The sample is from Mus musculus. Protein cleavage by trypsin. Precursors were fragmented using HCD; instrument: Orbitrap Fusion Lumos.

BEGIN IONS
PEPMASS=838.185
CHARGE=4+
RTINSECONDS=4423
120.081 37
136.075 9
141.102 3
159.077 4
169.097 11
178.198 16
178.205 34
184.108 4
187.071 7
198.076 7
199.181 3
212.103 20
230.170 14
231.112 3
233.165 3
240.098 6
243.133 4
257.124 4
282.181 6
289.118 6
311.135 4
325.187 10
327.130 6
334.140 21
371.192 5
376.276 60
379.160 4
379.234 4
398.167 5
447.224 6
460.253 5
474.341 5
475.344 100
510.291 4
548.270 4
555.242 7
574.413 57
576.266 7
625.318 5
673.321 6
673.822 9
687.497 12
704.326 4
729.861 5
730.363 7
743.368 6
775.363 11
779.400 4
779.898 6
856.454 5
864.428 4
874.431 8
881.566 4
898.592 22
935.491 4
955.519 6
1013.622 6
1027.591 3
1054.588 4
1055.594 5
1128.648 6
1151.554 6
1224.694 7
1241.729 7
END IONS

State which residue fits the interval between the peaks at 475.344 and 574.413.
The spacing of 99.069 matches valine (V), whose residue mass is 99.068.

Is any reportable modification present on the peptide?
Yes. Modification(s): a TMT 6/10/11-plex tag on K28.

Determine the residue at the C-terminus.
Lysine [K].

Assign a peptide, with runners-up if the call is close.
DAFLEQAVSYQQFADNPAIIDDPNLVVK(tmt)
Certainty: 0.99

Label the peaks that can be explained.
{"120.081": "imm F", "136.075": "imm Y", "141.102": "internal PA-CO", "159.077": "a2", "169.097": "internal PA", "184.108": "internal NP-CO", "187.071": "b2", "212.103": "internal NP", "230.170": "intact tag", "243.133": "internal LE", "257.124": "internal QQ", "282.181": "internal PAI", "325.187": "internal PNL", "327.130": "internal DNP", "334.140": "b3", "371.192": "internal LEQ", "376.276": "y1", "379.160": "internal SYQ", "398.167": "internal ADNP", "447.224": "b4", "475.344": "y2", "510.291": "internal PAIID", "548.270": "a5", "574.413": "y3", "576.266": "b5", "625.318": "internal PAIIDD", "687.497": "y4", "704.326": "b6", "775.363": "b7", "874.431": "b8", "881.566": "y6-NH3", "898.592": "y6", "1013.622": "y7", "1128.648": "y8", "1224.694": "y9-NH3", "1241.729": "y9"}

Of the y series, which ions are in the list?
y1, y2, y3, y4, y6, y7, y8 and y9.

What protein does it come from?
Phosphatidate phosphatase LPIN1 (Lpin1, Q91ZP3), residues 515 to 542.

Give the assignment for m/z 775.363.
The peak at m/z 775.363 is assigned to b7, which represents the first 7 residues (DAFLEQA), charge 1+.